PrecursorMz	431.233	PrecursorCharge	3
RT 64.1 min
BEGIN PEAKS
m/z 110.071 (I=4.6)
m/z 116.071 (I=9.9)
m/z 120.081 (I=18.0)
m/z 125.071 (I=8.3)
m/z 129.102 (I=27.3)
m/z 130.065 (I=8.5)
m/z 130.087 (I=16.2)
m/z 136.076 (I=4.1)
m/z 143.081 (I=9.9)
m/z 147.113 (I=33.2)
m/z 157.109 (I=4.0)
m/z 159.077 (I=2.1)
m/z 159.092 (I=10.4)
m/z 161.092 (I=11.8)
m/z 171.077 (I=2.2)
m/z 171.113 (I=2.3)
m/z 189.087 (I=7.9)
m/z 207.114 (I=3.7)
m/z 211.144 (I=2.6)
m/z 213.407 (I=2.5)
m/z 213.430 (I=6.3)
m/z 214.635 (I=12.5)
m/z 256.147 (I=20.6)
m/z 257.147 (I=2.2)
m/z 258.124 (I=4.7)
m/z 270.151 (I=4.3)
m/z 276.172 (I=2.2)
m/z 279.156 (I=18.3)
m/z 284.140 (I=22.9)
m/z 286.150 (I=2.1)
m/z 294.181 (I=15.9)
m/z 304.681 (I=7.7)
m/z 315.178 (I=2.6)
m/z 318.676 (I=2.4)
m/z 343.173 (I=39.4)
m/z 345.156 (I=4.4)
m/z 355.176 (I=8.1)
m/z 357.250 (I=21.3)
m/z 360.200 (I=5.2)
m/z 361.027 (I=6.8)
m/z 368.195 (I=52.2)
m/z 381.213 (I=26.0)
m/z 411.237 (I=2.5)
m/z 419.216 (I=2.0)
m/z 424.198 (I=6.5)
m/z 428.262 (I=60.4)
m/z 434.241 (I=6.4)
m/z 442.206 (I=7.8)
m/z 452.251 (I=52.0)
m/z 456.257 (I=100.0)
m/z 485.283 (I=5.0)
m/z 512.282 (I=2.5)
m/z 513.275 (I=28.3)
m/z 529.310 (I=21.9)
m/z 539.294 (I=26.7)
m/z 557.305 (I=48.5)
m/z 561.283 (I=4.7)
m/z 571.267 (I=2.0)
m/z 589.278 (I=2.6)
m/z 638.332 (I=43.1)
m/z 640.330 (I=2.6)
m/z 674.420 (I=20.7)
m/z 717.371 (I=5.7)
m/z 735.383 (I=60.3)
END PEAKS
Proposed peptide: REGITPWASFK
Probability correct: 99%
Lower-ranked matches: none found
Mods: none | Formula: C60H90N16O16 | Calculated monoisotopic mass: 1290.6721 Da | Cleavages seen: 9 of 10 | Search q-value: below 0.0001 | Protein match: A-kinase anchor protein 12 (Akap12, Q9WTQ5) | Residues: 590-600 | Taxon: Mus musculus | Measured neutral mass: 1290.677 Da | Order not fixed by the main ion series: R1-E2
Peak identities: 147.11 is y1, 294.18 is y2, 381.21 is y3, 452.25 is y4, 638.33 is y5, 735.38 is y6, 368.20 is y6^2, 286.15 is b2, 343.17 is b3, 456.26 is b4, 557.31 is b5, 279.16 is b5^2, 129.10 is y1-18, 130.09 is y1-17, 276.17 is y2-18, 434.24 is y4-18, 717.37 is y6-18, 539.29 is b5-18, 270.15 is b5-18^2, 318.68 is b6-18^2, 315.18 is a3, 428.26 is a4, 529.31 is a5, 159.08 is internal AS, 171.11 is internal GI, 256.15 is internal PW-28, 258.12 is internal WA, 284.14 is internal PW, 345.16 is internal WAS, 355.18 is internal PWA, 442.21 is internal PWAS, 589.28 is internal PWASF, 120.08 is F immonium, 159.09 is W immonium

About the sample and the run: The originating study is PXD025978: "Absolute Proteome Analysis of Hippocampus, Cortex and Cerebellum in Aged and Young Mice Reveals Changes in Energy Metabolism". The sample was prepared from Mus musculus. Recorded for this sample: strain: C57BL/10J; extract: SDS lysate, MED FASP LysC and trypsin digest. The proteins were cleaved with trypsin. MS2 spectra: HCD, acquired on Q Exactive HF.